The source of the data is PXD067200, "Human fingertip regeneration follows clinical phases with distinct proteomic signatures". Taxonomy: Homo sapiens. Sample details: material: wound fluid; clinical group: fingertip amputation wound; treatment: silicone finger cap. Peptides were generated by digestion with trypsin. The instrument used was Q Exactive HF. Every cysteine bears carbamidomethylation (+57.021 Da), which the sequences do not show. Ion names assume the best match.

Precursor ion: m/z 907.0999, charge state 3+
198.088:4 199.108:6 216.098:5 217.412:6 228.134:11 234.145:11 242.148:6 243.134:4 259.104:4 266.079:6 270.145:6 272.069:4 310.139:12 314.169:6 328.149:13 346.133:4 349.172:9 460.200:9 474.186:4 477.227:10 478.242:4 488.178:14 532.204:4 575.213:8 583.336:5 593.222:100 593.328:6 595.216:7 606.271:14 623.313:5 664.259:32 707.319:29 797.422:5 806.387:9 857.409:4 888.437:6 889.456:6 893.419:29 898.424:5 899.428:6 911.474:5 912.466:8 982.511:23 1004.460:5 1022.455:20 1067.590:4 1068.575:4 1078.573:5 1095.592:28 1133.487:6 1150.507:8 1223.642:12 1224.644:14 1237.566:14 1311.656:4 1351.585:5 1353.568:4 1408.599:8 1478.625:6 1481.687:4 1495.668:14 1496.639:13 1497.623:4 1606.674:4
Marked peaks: 234.145 (y2), 349.172 (y3), 477.227 (y4), 606.271 (y5), 707.319 (y6), 806.387 (y7), 893.419 (y8), 1022.455 (y9), 1150.507 (y10), 1237.566 (y11), 1351.585 (y12), 1408.599 (y13), 1495.668 (y14), 228.134 (b2), 912.466 (b7), 1224.644 (b10), 1311.656 (b11), 460.200 (y4-17), 1004.460 (y9-18), 1133.487 (y10-17), 1478.625 (y14-17), 1606.674 (y15-17), 1078.573 (b9-18), 259.104 (SGN internal), 346.133 (SGNS internal), 474.186 (TEQD internal)
Potential peptides:
1. VQWK[Acetyl]VDNALQSGNSQESVTEQDSK (likely, 65%)
2. [Acetyl]-VQWKVDNALQSGNSQESVTEQDSK (long shot, 25%)
These differ only in where the modification sits.